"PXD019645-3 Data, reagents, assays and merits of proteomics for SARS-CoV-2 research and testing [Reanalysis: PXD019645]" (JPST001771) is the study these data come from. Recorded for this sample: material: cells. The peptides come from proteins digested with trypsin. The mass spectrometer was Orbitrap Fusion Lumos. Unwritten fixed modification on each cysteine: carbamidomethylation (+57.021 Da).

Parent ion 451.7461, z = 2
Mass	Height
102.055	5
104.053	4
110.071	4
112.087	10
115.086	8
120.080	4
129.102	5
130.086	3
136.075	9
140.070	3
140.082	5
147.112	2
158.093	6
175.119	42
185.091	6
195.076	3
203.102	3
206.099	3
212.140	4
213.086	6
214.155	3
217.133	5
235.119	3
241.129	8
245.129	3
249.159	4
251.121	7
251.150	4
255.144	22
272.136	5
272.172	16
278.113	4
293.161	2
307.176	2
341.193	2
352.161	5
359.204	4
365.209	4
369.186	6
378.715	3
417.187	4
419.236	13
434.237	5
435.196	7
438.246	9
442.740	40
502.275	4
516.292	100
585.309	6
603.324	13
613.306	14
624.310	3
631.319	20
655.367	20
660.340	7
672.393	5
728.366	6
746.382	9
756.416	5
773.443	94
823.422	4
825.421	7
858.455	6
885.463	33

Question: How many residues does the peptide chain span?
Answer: 7 amino acid residues.

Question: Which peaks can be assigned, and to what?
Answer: y1 +R at 175.119, y2 +P at 272.172, y3 +F at 419.236, y4 +P at 516.292, y5 +R at 672.393, y6 +T at 773.443, b5 at 631.319, b6 +P at 728.366, y1-NH3 at 158.093, y2-NH3 at 255.144, y5-NH3 at 655.367, y6-NH3 at 756.416, y6-NH3^2 at 378.715, b2-H2O at 213.086, b3-H2O at 369.186, b5-H2O at 613.306, a1 at 102.055, a2 at 203.102, a3 at 359.204, a5 at 603.324, prec-H2O^2 at 442.740, internal-PF-CO at 217.133, internal-PF at 245.129, internal-TRPF at 502.275, imm(R-NH3) at 112.087, imm(F) at 120.080

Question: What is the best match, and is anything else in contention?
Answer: ETRPFPR
Estimated confidence: 99%
Also possible: none

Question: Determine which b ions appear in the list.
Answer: b5 and b6.

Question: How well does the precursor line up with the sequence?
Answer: The calculated m/z is 451.7458, so the error is +0.7 ppm.